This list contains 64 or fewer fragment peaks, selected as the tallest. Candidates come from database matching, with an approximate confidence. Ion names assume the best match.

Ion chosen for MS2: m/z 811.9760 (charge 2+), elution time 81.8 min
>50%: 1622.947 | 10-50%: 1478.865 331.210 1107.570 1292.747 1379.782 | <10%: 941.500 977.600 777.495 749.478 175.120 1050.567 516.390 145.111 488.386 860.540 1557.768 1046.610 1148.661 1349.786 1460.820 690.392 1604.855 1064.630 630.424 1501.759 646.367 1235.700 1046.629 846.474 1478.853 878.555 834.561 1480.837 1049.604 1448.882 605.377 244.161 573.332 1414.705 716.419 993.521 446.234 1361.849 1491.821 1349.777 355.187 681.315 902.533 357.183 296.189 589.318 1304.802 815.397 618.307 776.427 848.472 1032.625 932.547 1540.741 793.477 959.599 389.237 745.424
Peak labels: 175.120 is y1 +R, 331.210 is y3 +GV, 446.234 is y4 +D, 745.424 is y7 +VSI, 846.474 is y8 +T, 993.521 is y9 +F, 1050.567 is y10 +G, 1107.570 is y11 +G, 1379.782 is y12 +K(itraq4), 690.392 is y12++, 630.424 is b4, 777.495 is b5 +F, 977.600 is b7 +TV, 1064.630 is b8 +S, 1292.747 is b10 +ID, 1349.777 is b11 +G, 860.540 is b6-H2O, 959.599 is b7-H2O, 1046.629 is b8-H2O, 716.419 is b12-NH3++, 488.386 is a2, 1622.947 is parent, 145.111 is tag ion
Potential peptides: {"(itraq4)-VK(itraq4)GGFTVSIDGVR": "confident, 99%"}
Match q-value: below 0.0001; Protein: 30S ribosomal protein S1 (DN052_02460, A0A2W1K5E4); Precursor neutral mass: 1621.937 Da; Residues the ladder does not order: none

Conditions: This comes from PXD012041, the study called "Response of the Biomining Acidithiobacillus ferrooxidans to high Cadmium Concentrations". The sample under study is from Acidithiobacillus ferrooxidans ATCC 53993. The study asks how the biomining acidophile Acidithiobacillus ferrooxidans ATCC 53993 copes with high cadmium concentrations. Cells grown without cadmium, cells adapted to 100 mM CdSO4 and cells given a 60 min shock in 75 mM CdSO4 were compared by iTRAQ 4-plex quantitative proteomics. The three labelled samples were pooled into one mix, which was injected three times as technical replicates. Recorded for this sample: strain: ATCC 53993; material: cells; itraq mix: control (114), adapted to 100 mM CdSO4 (115), 60 min shock in 75 mM CdSO4 (116). For digestion, trypsin was used. MS instrument: TripleTOF 5600.